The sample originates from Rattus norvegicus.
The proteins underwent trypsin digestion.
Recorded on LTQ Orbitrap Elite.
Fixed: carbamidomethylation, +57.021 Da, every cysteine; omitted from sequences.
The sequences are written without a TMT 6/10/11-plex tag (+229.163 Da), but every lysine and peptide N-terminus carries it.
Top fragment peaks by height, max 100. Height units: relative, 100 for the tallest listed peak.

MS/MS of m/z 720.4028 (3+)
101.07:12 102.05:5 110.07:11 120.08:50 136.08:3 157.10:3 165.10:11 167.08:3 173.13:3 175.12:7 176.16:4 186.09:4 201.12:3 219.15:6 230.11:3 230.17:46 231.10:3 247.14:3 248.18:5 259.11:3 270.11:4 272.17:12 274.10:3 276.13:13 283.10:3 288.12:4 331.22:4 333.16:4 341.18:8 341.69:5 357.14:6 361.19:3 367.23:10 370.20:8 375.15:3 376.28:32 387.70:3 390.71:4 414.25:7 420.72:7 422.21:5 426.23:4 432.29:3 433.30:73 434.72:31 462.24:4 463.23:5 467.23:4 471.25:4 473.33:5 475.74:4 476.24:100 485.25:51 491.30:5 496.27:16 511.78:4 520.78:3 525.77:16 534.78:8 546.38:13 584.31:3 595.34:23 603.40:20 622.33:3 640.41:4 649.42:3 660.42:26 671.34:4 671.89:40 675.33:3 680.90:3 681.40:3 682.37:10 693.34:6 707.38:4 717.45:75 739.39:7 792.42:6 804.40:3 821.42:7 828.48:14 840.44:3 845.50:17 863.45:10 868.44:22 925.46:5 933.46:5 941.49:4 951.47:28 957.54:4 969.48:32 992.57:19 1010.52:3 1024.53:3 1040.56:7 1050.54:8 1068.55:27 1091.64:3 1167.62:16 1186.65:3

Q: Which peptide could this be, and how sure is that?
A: HEVSGETVVFQGGGLGK (very strong, 99%)

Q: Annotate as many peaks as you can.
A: 101.07 immonium Q, 102.05 immonium E, 110.07 immonium H, 120.08 immonium F, 173.13 int(TV-CO), 186.09 int(QG), 201.12 int(TV), 219.15 int(VF-CO), 230.17 intact tag, 231.10 int(ET), 247.14 int(VF), 270.11 int(GET-H2O), 274.10 int(SGE), 276.13 int(FQ), 288.12 int(GET), 333.16 int(FQG), 341.69 b4++, 361.19 b5-H2O++, 367.23 b1+, 370.20 b5++, 375.15 int(SGET), 376.28 y1+, 433.30 y2+, 434.72 b6++, 476.24 b7-H2O++, 485.25 b7++, 496.27 b2+, 525.77 b8-H2O++, 534.78 b8++, 546.38 y3+, 584.31 b9++, 595.34 b3+, 603.40 y4+, 660.42 y5+, 682.37 b4+, 717.45 y6+, 739.39 b5+, 828.48 y7-NH3+, 840.44 a6+, 845.50 y7+, 868.44 b6+, 941.49 a7+, 951.47 b7-H2O+, 969.48 b7+, 992.57 y8+, 1040.56 a8+, 1050.54 b8-H2O+, 1068.55 b8+, 1091.64 y9+, 1167.62 b9+

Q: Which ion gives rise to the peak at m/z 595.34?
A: The ion b3+ accounts for m/z 595.34: the first 3 residues (HEV), charge 1+.

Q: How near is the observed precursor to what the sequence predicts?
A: Calculated m/z: 720.4002; error: +3.6 ppm.

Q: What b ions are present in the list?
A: b1, b2, b3, b4, b5, b6, b7, b8 and b9.